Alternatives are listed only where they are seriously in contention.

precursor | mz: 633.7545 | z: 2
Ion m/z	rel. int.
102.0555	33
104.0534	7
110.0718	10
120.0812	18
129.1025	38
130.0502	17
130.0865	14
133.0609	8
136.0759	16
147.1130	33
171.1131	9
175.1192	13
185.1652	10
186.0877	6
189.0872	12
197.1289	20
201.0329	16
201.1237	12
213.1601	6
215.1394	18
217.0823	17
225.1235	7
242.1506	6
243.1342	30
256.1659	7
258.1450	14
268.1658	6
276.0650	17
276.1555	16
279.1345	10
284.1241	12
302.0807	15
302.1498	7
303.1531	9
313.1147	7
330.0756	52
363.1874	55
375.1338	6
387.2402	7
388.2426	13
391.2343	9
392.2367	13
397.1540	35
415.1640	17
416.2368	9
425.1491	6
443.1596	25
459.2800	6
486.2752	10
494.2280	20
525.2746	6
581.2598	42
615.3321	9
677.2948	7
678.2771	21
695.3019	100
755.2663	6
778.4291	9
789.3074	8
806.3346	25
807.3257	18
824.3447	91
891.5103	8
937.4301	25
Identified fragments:
mz,ion
147.11,y1 +K
276.16,y2 +E
363.19,y3 +S
494.23,y4 +M
581.26,y5 +S
695.30,y6 +N
824.34,y7 +E
937.43,y8 +L
201.03,b2 +C[+39.9949]G
330.08,b3 +E
443.16,b4 +L
129.10,y1-H2O
130.09,y1-NH3
258.15,y2-H2O
677.29,y6-H2O
678.28,y6-NH3
806.33,y7-H2O
807.33,y7-NH3
425.15,b4-H2O
755.27,b7-H2O
302.08,a3
415.16,a4
189.09,int. SE-CO
215.14,int. EL-CO
217.08,int. SE
225.12,int. EL-H2O
243.13,int. EL
102.06,imm. E
104.05,imm. M
Ranking: {"C[+39.9949]GELENSMSEK": "75%"}

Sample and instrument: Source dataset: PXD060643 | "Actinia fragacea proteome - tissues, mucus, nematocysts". Species: Actinia fragacea. The sample: extract: SDT buffer protein extract, trypsin digest. Enzyme used for proteolysis: trypsin. Note that the data were acquired on Q Exactive HF with HCD fragmentation.